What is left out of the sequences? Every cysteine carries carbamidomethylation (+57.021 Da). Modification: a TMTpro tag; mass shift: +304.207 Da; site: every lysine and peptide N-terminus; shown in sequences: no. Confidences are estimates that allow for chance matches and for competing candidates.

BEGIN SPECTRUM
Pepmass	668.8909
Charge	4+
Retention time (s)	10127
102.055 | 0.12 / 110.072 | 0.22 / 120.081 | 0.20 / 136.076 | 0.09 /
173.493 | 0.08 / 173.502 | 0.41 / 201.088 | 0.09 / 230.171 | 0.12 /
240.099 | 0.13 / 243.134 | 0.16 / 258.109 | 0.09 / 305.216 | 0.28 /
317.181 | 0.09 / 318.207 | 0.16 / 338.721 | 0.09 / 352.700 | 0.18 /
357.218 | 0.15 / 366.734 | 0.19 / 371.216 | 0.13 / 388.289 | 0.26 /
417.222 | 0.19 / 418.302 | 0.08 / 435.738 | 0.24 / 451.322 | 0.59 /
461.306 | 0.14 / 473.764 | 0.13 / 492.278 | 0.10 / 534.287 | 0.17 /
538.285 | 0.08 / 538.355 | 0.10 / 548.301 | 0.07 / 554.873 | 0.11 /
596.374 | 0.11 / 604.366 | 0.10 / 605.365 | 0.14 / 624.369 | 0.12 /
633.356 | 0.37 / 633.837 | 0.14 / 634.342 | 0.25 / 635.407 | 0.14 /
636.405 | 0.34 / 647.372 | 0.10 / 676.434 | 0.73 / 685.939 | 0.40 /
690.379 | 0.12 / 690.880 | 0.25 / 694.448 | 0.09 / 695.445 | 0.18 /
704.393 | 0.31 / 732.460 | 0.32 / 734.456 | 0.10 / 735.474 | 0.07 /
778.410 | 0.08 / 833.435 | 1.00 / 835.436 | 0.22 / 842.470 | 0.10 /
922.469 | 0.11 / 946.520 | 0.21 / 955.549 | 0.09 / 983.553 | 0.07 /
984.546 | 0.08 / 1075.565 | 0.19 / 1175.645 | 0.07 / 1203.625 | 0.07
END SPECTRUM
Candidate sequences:
1. DNVAELEQVVYKPQK (0.99)
Modified residues: only the fixed ones; Chemical formula: C102[13C]21H201N23[15N]6O35; Theoretical neutral mass: 2671.5367 Da; Bonds covered: 12 of 14; From protein: Antiviral innate immune response receptor RIG-I (Rigi, Q6Q899); Taxon: Mus musculus; Order taken from the database: D1-N2, P13-Q14
Peaks accounted for:
102.06 → imm E
136.08 → imm Y
201.09 → AE internal
240.10 → EQ-H2O internal
243.13 → EL internal
258.11 → EQ internal
305.22 → cleaved tag
338.72 → y3(2+)
451.32 → y1
534.29 → b2
554.87 → y4(2+)
596.37 → YK internal
605.37 → a3
633.36 → b3
636.41 → y5(2+)
676.43 → y3
685.94 → y6(2+)
695.45 → VYK internal
704.39 → b4
735.47 → y7(2+)
833.44 → b5
946.52 → b6
1075.57 → b7
1203.63 → b8

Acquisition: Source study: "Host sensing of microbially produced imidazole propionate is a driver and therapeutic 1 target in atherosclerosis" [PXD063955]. The sample was prepared from Mus musculus. The proteins were cleaved with trypsin. The spectra come from Orbitrap Fusion, and fragmentation was by HCD.